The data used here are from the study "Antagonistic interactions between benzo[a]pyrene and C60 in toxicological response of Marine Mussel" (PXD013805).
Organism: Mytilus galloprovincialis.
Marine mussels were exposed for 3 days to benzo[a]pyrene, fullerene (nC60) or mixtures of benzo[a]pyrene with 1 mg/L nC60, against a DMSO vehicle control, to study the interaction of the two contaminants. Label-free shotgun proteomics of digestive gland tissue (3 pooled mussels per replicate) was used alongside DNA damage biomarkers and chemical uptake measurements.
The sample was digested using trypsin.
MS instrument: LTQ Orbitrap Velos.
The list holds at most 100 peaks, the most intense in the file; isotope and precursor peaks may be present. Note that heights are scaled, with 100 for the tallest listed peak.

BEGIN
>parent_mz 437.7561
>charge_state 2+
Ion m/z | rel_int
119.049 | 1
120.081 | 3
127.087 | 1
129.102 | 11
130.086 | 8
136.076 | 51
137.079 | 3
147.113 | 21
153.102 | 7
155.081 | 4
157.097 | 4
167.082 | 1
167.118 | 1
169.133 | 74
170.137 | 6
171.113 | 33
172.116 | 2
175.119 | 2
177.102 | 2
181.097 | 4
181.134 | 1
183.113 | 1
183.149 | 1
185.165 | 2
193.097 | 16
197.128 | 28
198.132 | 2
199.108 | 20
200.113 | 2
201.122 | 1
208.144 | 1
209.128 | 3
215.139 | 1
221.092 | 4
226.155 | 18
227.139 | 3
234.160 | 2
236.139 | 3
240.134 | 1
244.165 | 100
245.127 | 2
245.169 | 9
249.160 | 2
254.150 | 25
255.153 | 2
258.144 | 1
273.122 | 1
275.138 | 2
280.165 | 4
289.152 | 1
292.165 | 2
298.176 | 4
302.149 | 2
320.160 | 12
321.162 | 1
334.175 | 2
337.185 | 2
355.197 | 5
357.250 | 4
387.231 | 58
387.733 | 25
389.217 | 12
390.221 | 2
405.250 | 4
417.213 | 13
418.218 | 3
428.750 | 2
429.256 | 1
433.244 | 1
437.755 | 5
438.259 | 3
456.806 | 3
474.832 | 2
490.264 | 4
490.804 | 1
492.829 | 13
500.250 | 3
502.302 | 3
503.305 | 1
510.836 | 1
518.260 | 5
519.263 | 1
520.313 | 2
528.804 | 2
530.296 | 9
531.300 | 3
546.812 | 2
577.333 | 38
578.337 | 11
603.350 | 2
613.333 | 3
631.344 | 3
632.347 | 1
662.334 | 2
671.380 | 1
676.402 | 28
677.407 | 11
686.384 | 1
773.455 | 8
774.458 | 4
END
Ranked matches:
- TPVGYIPK [0.99]
Modified residues: none | Chemical formula: C42H67N9O11 | Calculated mass: 873.4960 Da | Share of listed intensity explained: 88% | Neutral mass: 873.498 Da | Stretches of unproven order: none
Peak identities: 147.113 y1 +K, 244.165 y2 +P, 357.250 y3 +I, 520.313 y4 +Y, 577.333 y5 +G, 676.402 y6 +V, 773.455 y7 +P, 387.231 y7 2+, 199.108 b2 +TP, 298.176 b3 +V, 355.197 b4 +G, 518.260 b5 +Y, 631.344 b6 +I, 129.102 y1-H2O, 130.086 y1-NH3, 226.155 y2-H2O, 227.139 y2-NH3, 502.302 y4-H2O, 181.097 b2-H2O, 280.165 b3-H2O, 337.185 b4-H2O, 500.250 b5-H2O, 613.333 b6-H2O, 171.113 a2, 490.264 a5, 603.350 a6, 428.750 precursor-H2O 2+, 437.755 precursor 2+, 157.097 int VG, 169.133 int PV-CO, 193.097 int GY-CO, 197.128 int PV, 221.092 int GY, 254.150 int PVG, 320.160 int VGY, 334.175 int GYI, 417.213 int PVGY, 433.244 int VGYI, 530.296 int PVGYI, 136.076 imm Y, 137.079 imm Y 13C, 170.137 int PV-CO 13C, 172.116 a2 13C, 198.132 int PV 13C, 200.113 b2 13C, 245.169 y2 13C, 255.153 int PVG 13C, 321.162 int VGY 13C, 387.733 y7 2+ 13C, 418.218 int PVGY 13C, 429.256 precursor-H2O 2+ 13C, 438.259 precursor 2+ 13C, 503.305 y4-H2O 13C, 519.263 b5 13C, 531.300 int PVGYI 13C, 578.337 y5 13C, 632.347 b6 13C, 677.407 y6 13C, 774.458 y7 13C